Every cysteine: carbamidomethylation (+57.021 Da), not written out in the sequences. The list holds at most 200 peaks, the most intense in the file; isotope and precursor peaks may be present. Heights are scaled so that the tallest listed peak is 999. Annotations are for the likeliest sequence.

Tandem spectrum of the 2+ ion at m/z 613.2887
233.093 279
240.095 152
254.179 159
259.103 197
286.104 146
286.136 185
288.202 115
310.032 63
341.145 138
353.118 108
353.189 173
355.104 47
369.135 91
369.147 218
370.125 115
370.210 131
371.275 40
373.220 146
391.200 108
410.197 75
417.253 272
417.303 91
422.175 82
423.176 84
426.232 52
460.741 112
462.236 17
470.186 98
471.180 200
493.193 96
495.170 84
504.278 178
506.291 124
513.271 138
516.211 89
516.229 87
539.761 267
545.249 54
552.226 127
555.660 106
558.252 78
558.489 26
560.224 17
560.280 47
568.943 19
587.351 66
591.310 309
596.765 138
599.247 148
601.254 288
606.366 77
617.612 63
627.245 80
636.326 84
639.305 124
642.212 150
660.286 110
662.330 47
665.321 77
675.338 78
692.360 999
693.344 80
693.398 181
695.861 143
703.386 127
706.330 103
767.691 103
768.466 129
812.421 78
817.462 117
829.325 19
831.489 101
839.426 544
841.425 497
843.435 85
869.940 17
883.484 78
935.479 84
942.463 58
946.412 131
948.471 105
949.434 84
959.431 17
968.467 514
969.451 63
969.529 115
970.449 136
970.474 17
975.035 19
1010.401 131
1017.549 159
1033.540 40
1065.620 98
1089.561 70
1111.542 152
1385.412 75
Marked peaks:
| m/z | ion |
|---|---|
| 692.360 | y6 |
| 839.426 | y7 |
| 968.467 | y8 |
| 591.310 | y5 |
| 539.761 | y9-H2O^2 |
| 504.278 | y4 |
| 240.095 | b2-H2O |
| 288.202 | y2 |
| 370.125 | b3-NH3 |
| 516.211 | b4-H2O |
| 675.338 | y6-NH3 |
Assignment: EQEFTSSELR
Confidence: 0.99
PTMs: none
Elemental formula: C51H80N14O21
Calculated monoisotopic mass: 1224.5622 Da
Error: +0.5 ppm
Share of listed intensity explained: 27%
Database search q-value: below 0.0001
Stretches of unproven order: E1-Q2, S7-E8, L9-R10

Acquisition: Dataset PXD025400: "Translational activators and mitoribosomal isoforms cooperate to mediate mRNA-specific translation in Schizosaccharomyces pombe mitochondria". The biological material was derived from Schizosaccharomyces pombe 927. The study identifies translational activators (Cbp7, Cbp8) and partners controlling Cytb and Cox1 synthesis in fission yeast mitochondria. cMyc-tagged Cbp7, Mrh5 and Ppr4 were immunoprecipitated from mitochondrial extracts, with an untagged wild type as control, and co-purifying proteins were identified by LC-MS/MS. The sample: material: mitochondria; extract: anti-cMyc immunoprecipitate. Peptides were generated by digestion with trypsin. Instrument: timsTOF Pro.